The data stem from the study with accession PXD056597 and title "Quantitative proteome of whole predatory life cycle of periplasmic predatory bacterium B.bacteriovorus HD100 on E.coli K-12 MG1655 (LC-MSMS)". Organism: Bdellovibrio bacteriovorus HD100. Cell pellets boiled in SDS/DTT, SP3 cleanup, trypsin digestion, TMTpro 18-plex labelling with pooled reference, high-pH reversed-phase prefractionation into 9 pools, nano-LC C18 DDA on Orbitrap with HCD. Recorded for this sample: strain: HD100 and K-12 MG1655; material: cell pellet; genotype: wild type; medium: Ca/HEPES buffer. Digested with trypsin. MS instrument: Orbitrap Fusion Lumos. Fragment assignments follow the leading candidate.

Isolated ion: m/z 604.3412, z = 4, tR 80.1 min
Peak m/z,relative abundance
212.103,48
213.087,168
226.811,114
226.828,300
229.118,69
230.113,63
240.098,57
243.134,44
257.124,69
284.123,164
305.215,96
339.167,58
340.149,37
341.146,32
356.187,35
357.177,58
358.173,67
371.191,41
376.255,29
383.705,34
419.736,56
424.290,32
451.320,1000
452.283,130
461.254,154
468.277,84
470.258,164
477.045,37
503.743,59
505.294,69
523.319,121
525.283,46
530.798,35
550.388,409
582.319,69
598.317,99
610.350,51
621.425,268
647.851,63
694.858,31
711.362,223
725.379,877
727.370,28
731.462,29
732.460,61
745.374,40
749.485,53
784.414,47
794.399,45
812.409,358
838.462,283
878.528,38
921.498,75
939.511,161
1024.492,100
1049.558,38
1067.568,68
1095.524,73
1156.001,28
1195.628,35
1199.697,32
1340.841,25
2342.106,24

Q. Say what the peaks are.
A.
mz,ion
212.10,int(TQ-H2O)
229.12,int(DI)
230.11,int(TQ)
243.13,int(EL)
257.12,int(QQ)
305.22,whole tag
339.17,int(QVE-H2O)
357.18,int(QVE)
358.17,int(TQQ)
371.19,int(LEQ)
424.29,a1
451.32,y1
452.28,b1
470.26,int(QVEL)
523.32,b2
550.39,y2
610.35,b3
621.43,y3
725.38,b4
732.46,y4-NH3
749.49,y4
838.46,b5
878.53,y5
921.50,b6-H2O
939.51,b6
1049.56,b7-H2O
1067.57,b7
1195.63,b8

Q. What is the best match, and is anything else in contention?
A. [TMTpro]-FASDITQQVELEQAVK[TMTpro]
P(correct): 99%

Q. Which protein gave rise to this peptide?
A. Methyl-accepting chemotaxis protein (mcpA, Q6MJE7), residues 396 to 411.

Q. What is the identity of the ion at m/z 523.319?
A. Ion: b2. m/z: 523.319. Corresponds to the first 2 residues (FA), charge 1+.

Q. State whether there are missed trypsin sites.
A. None.

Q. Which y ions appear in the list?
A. y1, y2, y3, y4 and y5.